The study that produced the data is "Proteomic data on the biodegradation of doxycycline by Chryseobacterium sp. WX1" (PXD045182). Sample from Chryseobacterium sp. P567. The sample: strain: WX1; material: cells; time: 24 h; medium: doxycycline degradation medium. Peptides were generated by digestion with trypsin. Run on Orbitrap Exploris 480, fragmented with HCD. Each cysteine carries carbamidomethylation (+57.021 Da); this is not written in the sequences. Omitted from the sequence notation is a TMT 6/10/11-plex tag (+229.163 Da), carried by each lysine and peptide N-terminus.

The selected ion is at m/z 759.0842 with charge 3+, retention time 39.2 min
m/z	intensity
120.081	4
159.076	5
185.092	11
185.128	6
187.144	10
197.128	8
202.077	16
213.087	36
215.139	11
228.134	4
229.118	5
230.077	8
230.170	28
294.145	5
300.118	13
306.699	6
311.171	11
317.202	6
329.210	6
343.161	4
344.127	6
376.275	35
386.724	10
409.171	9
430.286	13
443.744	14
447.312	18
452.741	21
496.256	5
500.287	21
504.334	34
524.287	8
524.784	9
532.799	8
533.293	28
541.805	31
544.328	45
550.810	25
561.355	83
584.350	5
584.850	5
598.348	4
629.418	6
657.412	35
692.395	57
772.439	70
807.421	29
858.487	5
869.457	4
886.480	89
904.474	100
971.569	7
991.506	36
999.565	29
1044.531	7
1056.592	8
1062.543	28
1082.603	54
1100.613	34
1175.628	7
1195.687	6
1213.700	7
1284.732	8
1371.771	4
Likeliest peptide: SLNLDNLTIASPDMGGAK
Certainty: firm
PTMs: only the fixed ones
Molecular formula: C92[13C]8H169N23[15N]2O32S
Error: +0.5 ppm
Explained intensity: 82%
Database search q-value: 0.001
Matched peaks:
904.474 y_7
886.480 b_6
561.355 y_4
772.439 b_5
692.395 y_5
1082.603 b_8-18
544.328 b_3
991.506 y_8
213.087 PD internal
657.412 b_4
376.275 y_1
1100.613 b_8
504.334 y_3
999.565 b_7
807.421 y_6
1062.543 y_9
230.170 intact tag
452.741 y_7^2+
447.312 y_2
430.286 b_2
300.118 SPD internal
185.092 SP internal
215.139 LT internal
187.144 LT-28 internal
1284.732 b_10
230.077 DN internal
197.128 LT-18 internal
971.569 a_7
1175.628 y_10
1213.700 b_9
1044.531 y_9-18
317.202 b_1
344.127 PDM internal
629.418 a_4
1195.687 b_9-18
185.128 IA internal
159.076 AS internal
229.118 LD internal
858.487 a_6
496.256 y_8^2+
869.457 b_6-17
228.134 LN internal
1371.771 b_11
343.161 NLD internal